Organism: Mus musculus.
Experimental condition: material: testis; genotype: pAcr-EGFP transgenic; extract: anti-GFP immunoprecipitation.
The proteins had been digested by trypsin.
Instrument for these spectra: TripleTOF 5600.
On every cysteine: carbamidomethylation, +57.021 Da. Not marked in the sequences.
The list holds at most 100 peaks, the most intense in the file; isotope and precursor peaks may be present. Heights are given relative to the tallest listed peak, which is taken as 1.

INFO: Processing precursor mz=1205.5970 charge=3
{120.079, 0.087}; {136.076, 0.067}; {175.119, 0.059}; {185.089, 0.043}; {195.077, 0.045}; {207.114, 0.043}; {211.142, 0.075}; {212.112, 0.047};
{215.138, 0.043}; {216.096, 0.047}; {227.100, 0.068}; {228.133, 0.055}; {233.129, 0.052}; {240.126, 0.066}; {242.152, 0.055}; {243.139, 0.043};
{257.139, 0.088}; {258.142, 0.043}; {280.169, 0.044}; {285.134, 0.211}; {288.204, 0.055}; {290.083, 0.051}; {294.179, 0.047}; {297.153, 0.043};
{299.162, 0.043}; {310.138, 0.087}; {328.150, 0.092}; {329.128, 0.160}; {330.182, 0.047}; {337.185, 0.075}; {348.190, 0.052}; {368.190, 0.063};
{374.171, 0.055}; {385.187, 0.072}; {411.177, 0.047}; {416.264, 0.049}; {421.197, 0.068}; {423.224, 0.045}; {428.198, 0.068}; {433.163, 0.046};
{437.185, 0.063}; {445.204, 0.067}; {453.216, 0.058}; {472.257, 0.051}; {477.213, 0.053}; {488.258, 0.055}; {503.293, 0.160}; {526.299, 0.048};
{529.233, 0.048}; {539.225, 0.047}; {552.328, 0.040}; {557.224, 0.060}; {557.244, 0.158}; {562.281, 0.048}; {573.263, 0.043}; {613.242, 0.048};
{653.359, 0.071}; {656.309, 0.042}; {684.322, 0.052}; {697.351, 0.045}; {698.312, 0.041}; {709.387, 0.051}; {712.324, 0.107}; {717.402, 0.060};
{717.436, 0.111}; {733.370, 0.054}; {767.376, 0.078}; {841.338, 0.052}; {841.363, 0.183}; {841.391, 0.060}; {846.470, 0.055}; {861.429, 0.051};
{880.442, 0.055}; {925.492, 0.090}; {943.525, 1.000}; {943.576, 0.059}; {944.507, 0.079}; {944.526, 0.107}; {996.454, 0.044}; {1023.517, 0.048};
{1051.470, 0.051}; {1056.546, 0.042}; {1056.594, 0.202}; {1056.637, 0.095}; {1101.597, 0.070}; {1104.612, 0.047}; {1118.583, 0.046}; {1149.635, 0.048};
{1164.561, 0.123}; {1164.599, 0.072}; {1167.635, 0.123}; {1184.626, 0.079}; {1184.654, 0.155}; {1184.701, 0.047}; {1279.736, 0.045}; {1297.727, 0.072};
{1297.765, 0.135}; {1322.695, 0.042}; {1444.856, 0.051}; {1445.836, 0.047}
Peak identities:
943.525,y8
285.134,b2
1056.594,y9
841.363,b7
503.293,y4
329.128,int(PAC)
1184.654,y10
1297.765,y11
1167.635,y10-NH3
717.436,y6
944.526,y8 13C
712.324,b6
328.150,int(PET)
925.492,y8-H2O
257.139,a2
120.079,imm. F
310.138,int(PET-H2O)
1164.599,b10
428.198,int(PACV)
175.119,y1
453.216,b4
242.152,int(LQ)
288.204,y2
846.470,y7
348.190,int(SFL)
290.083,int(CE)
472.257,y8 2+
416.264,y3
330.182,int(SFL-H2O)
216.096,int(TN)
1279.736,y11-H2O
215.138,int(TL)
Likeliest peptide: HFPACVEPLLGTNCEETQSFLQLPETLSQLR, very strong, 99%
PTMs: only the fixed ones | Chemical formula: C158H248N42O51S2 | Error: +4.1 ppm | Bond coverage: 15 of 30 | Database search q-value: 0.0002 | Organism: Mus musculus | Measured neutral mass: 3613.769 Da